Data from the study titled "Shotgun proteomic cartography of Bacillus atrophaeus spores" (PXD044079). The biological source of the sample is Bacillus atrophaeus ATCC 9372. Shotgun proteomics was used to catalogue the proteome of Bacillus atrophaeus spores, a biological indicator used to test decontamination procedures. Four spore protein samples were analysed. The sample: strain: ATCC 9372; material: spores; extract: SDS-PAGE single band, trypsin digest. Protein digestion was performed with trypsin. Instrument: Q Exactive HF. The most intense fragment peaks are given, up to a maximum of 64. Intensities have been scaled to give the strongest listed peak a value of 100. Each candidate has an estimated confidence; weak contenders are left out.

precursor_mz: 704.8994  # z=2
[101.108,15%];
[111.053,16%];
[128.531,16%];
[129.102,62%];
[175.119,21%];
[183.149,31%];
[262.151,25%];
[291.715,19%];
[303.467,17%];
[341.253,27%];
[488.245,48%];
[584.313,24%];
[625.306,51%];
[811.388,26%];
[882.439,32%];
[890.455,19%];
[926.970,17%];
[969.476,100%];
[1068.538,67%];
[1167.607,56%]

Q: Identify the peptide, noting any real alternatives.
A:
- KIVVSASVHPESR: 99%

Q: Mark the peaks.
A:
ion	m/z
y1	175.119
y2	262.151
y4	488.245
y5	625.306
y8	882.439
y9	969.476
y10	1068.538
y11	1167.607
y11(2+)	584.313
b3	341.253
a1	101.108

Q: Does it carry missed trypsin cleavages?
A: The number of missed sites is 1: after K1.

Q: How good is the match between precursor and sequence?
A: theoretical_mz=704.8990; error=+0.6 ppm.

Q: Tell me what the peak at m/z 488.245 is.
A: The peak at m/z 488.245 is y4: the last 4 residues (PESR), charge 1+.